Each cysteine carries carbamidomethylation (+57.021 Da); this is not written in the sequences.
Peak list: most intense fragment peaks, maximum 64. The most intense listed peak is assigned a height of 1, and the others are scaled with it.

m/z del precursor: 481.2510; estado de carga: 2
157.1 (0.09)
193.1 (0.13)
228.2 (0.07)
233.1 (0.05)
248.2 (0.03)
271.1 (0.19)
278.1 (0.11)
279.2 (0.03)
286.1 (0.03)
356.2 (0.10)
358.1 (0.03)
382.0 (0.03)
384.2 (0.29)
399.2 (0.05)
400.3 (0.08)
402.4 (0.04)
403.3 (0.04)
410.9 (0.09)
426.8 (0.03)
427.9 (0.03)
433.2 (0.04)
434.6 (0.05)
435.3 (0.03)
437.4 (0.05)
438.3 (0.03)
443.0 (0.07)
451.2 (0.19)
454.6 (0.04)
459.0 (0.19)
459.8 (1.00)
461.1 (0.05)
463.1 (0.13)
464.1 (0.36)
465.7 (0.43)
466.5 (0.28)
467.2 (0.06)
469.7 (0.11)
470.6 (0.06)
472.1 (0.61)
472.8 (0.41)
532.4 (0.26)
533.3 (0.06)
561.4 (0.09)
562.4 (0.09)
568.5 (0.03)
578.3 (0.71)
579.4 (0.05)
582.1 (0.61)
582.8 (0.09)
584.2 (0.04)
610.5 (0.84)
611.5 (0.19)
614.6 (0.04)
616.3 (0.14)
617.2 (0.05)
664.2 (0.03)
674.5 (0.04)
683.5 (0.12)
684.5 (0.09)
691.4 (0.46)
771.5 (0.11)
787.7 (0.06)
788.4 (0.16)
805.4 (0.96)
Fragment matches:
mz,ion
157.1,b1
248.2,y2
271.1,b2
356.2,a3
384.2,b3
464.1,y4
472.1,p-H2O²⁺
578.3,y5
579.4,y5 M+1
691.4,y6
788.4,y7-NH3
805.4,y7
Peptide: [+43.0058]-ININDTTK
P(correct): 85%
Calculated monoisotopic mass: 960.4876 Da
Mass error: -0.2 ppm
Matched intensity: 36%
Bond coverage: 5 of 7
Organism: Bacillus subtilis

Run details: This sample is of Bacillus subtilis subsp. subtilis str. 168 origin. Recorded for this sample: strain: 168 trp+; material: cells; extract: Lys-C digest; method: LTQ Orbitrap Elite, CID. Tandem mass spectra were obtained by CID. Fragments were measured at unit resolution, so match them within 0.5 m/z.